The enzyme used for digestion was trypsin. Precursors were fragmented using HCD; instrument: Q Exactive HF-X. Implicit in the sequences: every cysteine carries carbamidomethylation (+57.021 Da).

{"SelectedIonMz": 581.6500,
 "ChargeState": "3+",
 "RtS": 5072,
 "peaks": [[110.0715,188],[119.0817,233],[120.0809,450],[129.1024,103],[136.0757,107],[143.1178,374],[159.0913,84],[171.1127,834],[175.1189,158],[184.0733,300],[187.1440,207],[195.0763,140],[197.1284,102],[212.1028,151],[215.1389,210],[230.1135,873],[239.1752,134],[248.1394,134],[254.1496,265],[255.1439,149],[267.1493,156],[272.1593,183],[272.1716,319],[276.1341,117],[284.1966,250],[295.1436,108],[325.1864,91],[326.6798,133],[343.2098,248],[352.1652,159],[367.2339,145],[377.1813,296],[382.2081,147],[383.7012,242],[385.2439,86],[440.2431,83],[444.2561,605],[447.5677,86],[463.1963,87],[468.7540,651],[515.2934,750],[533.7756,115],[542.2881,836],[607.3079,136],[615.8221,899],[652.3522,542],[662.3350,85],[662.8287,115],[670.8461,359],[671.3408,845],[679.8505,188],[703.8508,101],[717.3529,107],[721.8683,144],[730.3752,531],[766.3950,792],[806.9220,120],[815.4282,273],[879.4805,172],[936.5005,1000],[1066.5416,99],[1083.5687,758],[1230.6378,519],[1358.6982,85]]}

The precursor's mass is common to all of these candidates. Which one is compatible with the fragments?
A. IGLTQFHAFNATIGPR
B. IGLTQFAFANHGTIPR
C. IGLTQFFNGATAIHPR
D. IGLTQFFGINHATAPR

Chosen: D (IGLTQFFGINHATAPR). Matched b and y ions: 13 for A, 13 for B, 15 for C and 24 for D.

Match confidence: 99%
Fragment assignments: 175.1189 (y1 +R); 272.1716 (y2 +P); 343.2098 (y3 +A); 444.2561 (y4 +T); 515.2934 (y5 +A); 652.3522 (y6 +H); 326.6798 (y6 2+); 766.3950 (y7 +N); 383.7012 (y7 2+); 879.4805 (y8 +I); 440.2431 (y8 2+); 936.5005 (y9 +G); 468.7540 (y9 2+); 1083.5687 (y10 +F); 542.2881 (y10 2+); 1230.6378 (y11 +F); 615.8221 (y11 2+); 1358.6982 (y12 +Q); 679.8505 (y12 2+); 730.3752 (y13 2+ +T); 815.4282 (y15 2+ +GL); 171.1127 (b2 +IG); 284.1966 (b3 +L); 385.2439 (b4 +T); 255.1439 (y2-NH3); 1066.5416 (y10-NH3); 533.7756 (y10-NH3 2+); 607.3079 (y11-NH3 2+); 670.8461 (y12-H2O 2+); 671.3408 (y12-NH3 2+); 721.8683 (y13-NH3 2+); 806.9220 (y15-NH3 2+); 367.2339 (b4-H2O); 143.1178 (a2); 187.1440 (internal LT-CO); 197.1284 (internal LT-H2O); 212.1028 (internal TQ-H2O); 215.1389 (internal LT); 230.1135 (internal TQ); 248.1394 (internal QF-CO); 254.1496 (internal GLT-H2O); 267.1493 (internal FF-CO); 272.1593 (internal GLT); 276.1341 (internal QF); 295.1436 (internal FF); 352.1652 (internal FFG); 377.1813 (internal TQF); 110.0715 (immonium H); 120.0809 (immonium F)